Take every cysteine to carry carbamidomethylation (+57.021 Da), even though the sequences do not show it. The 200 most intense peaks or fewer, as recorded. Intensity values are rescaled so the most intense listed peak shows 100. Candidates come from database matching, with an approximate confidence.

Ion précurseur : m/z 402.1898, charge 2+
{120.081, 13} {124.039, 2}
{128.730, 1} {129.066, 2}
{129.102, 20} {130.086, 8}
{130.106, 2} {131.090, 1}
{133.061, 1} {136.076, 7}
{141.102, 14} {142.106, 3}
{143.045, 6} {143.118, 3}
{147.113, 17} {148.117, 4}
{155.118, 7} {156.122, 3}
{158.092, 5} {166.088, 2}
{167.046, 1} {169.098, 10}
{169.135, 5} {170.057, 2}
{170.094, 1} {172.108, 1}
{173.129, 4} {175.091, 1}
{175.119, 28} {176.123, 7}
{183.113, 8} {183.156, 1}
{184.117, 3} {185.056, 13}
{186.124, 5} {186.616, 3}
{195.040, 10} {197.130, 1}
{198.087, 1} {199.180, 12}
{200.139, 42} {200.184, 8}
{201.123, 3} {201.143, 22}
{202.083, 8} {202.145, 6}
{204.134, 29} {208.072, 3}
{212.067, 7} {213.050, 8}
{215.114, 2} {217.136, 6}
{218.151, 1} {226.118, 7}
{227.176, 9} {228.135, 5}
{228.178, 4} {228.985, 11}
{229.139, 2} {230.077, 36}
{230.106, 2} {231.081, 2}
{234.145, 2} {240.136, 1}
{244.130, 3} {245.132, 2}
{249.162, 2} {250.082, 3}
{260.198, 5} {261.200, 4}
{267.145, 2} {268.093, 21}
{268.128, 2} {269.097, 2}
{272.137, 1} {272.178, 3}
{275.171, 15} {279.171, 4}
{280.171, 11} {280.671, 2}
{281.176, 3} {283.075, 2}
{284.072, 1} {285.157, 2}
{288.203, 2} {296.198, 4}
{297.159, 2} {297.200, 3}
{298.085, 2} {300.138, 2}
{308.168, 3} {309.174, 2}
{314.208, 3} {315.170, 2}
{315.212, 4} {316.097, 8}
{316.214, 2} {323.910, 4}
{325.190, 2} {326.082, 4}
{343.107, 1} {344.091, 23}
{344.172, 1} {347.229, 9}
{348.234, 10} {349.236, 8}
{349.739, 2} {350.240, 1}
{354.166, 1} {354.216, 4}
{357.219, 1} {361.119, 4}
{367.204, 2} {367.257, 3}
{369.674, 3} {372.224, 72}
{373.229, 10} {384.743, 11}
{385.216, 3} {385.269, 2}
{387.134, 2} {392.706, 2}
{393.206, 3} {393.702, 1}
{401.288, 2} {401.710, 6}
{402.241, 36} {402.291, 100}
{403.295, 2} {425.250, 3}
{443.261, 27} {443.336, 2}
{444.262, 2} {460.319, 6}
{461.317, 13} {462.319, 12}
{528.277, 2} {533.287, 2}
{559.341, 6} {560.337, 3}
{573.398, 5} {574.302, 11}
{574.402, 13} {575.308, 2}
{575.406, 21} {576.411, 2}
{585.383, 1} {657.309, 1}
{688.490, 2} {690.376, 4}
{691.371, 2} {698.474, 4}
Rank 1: DNMAPAGK
Probability: 99%
Modifications: none
Molecular formula: C32H54N10O12S
Monoisotopic mass: 802.3643 Da
Mass error: +0.9 ppm
Intensity explained: 31%
Cleavage: one end was not made by the enzyme
Residues the ladder does not order: D1-N2
Fragment assignments: y4+ = 372.224, b2+ = 230.077, y2+ = 204.134, y5+ = 443.261, b3-NH3+ = 344.091, y1-H2O+ = 129.102, y1+ = 147.113, y3+ = 275.171, y6+ = 574.302, y4+ isotope = 373.229, a2+ = 202.083, b2-NH3+ = 213.050, y1-NH3+ = 130.086, PAG internal = 226.118, b2-H2O+ = 212.067, y2-H2O+ = 186.124, y1+ isotope = 148.117, b3+ = 361.119, y4-H2O+ = 354.216, y4++ = 186.616, y1-H2O+ isotope = 130.106, y6+ isotope = 575.308, y5+ isotope = 444.262, MAP internal = 300.138, b2+ isotope = 231.081, APA internal = 240.136, b3-H2O+ = 343.107, y1-NH3+ isotope = 131.090

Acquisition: Sample conditions: organism: Metallosphaera javensis and Candidatus Micrarchaeota ARM-1; material: whole cells; treatment: co-culture with symbiont ARM-1. The protease used was trypsin. The peptide ions were fragmented by HCD; the mass spectrometer was Orbitrap Exploris 480.